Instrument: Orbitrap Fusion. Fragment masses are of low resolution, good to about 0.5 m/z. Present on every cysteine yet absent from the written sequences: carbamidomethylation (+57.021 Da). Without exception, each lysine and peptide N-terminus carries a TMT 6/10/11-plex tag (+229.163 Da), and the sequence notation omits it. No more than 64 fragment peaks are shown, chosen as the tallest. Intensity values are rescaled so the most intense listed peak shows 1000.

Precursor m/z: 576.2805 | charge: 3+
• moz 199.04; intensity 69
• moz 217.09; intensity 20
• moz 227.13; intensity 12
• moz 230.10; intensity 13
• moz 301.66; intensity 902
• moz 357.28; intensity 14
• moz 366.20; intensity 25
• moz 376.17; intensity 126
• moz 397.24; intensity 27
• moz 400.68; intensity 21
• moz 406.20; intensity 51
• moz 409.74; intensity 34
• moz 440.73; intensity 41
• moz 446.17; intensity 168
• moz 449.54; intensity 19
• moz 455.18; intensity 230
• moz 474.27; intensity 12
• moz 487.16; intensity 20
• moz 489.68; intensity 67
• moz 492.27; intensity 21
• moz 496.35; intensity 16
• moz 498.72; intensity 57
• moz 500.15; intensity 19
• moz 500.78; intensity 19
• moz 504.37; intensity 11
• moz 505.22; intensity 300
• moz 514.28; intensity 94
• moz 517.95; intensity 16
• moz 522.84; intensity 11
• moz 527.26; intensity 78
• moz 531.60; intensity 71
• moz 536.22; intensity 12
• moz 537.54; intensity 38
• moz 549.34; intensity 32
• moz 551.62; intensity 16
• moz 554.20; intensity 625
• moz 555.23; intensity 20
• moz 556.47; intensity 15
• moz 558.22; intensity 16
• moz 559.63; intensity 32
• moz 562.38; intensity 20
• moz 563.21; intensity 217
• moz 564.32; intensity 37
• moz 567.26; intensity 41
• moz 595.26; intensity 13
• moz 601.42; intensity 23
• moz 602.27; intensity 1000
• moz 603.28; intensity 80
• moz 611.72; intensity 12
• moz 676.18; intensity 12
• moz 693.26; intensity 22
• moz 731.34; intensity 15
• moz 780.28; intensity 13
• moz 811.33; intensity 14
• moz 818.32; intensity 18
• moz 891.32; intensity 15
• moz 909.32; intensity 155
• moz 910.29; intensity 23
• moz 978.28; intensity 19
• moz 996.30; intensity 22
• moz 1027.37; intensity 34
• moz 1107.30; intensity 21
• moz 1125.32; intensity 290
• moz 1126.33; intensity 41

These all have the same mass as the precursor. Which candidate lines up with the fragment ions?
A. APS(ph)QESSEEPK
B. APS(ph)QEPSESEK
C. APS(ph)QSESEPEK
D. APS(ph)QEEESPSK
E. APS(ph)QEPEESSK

C = APS(ph)QSESEPEK. The b and y ions that match come to 12 for A, 5 for B, 15 for C, 4 for D and 4 for E.

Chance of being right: 95%
Identified fragments:
ion	m/z
y3++	301.66
y4++	366.20
y1	376.17
y5-H2O++	400.68
b6-H3PO4++	406.20
y5++	409.74
b6-H2O++	446.17
b6++	455.18
b7-H2O++	489.68
b7++	498.72
y2	505.22
b8-H3PO4++	514.28
b8-H2O++	554.20
b8++ or b9-H3PO4++	563.21
b4-H3PO4	595.26
y3	602.27
y3 iso1	603.28
b4	693.26
b5	780.28
b6-H3PO4	811.33
y5	818.32
b6	909.32
b6 iso1	910.29
b7	996.30
b8-H3PO4	1027.37
b8-H2O	1107.30
b8	1125.32
b8 iso1	1126.33